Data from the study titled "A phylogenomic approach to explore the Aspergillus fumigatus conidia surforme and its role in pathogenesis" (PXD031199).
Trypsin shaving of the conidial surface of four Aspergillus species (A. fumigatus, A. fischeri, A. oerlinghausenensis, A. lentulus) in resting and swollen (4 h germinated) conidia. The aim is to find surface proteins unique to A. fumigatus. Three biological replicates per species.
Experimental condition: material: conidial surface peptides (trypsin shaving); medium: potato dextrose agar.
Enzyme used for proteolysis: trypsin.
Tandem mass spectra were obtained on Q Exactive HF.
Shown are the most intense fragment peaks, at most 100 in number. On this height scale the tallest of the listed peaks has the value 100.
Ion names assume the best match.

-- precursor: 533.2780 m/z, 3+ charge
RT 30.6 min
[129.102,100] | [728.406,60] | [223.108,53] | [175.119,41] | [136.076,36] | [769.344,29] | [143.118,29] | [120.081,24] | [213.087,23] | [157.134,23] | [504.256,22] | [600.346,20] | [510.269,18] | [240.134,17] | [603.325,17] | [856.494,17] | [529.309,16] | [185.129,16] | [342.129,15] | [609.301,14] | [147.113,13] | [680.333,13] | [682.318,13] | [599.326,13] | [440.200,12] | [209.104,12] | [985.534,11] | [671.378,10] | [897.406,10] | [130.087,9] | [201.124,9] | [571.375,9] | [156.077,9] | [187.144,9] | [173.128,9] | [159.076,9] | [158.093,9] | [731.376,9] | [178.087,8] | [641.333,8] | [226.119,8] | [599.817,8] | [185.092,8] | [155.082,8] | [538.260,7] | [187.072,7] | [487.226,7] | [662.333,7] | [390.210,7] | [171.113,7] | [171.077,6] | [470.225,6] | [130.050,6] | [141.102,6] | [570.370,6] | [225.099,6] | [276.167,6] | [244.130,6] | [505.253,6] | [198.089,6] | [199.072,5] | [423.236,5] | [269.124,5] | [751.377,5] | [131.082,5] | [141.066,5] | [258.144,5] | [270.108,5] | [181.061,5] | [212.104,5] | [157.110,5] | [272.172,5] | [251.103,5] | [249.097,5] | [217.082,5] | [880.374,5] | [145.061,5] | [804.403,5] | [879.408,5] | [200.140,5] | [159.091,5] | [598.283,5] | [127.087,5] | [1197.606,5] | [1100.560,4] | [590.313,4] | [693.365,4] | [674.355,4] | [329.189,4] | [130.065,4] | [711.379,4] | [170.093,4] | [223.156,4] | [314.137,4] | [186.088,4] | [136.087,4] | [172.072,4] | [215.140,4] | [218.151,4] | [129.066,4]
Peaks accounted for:
y1: 175.119
y5: 529.309
y6: 600.346
y7: 671.378
y8: 728.406
y9: 856.494
y10: 985.534
y11: 1100.560
y12: 1197.606
y12^2: 599.326
b2: 185.129
y1-H2O: 157.110
y1-NH3: 158.093
y8-NH3: 711.379
y12-H2O^2: 590.313
a2: 157.134
int AGP: 226.119
int TDP: 314.137
int PDE: 342.129
int PDEK: 470.225
int PDEKGA: 598.283
Candidate peptides:
1. IATDPDEKGAAGPSIR (firm, 99%)
Error: +0.9 ppm; Explained intensity: 26%; Cleavages seen: 10 of 15; Observed mass: 1596.812 Da